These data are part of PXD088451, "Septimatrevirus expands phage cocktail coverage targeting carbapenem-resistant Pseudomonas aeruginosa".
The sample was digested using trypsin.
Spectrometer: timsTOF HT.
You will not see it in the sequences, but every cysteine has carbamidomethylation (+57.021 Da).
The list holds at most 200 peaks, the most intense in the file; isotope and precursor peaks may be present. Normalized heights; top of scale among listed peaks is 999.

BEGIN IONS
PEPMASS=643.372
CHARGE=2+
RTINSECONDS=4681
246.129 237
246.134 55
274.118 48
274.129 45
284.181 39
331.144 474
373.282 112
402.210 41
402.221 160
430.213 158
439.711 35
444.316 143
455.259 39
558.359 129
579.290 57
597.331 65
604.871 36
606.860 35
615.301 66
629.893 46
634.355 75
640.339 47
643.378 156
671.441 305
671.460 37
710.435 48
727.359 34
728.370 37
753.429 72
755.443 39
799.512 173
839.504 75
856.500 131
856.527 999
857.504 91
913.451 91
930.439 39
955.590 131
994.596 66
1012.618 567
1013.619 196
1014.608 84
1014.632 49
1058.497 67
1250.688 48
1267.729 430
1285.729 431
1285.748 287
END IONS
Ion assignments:
373.28: y3
444.32: y4
558.36: y5
671.44: y6
799.51: y7
856.53: y8
955.59: y9
1012.62: y10
274.12: b2
331.14: b3
430.21: b4
615.30: b6
728.37: b7
913.45: b9
839.50: y8-NH3
246.13: a2
634.36: p-H2O²⁺
1285.73: p
1013.62: y10 M+1
Assignment: CLGVGQLNALLK
Confidence in the match: confident, 99%
Chemical formula: C56H100N16O16S
Calculated mass: 1284.7224 Da
Intensity explained: 65%
Bonds covered: 8 of 11
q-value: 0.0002
Residues whose order the peaks leave open: C1-L2, L10-K12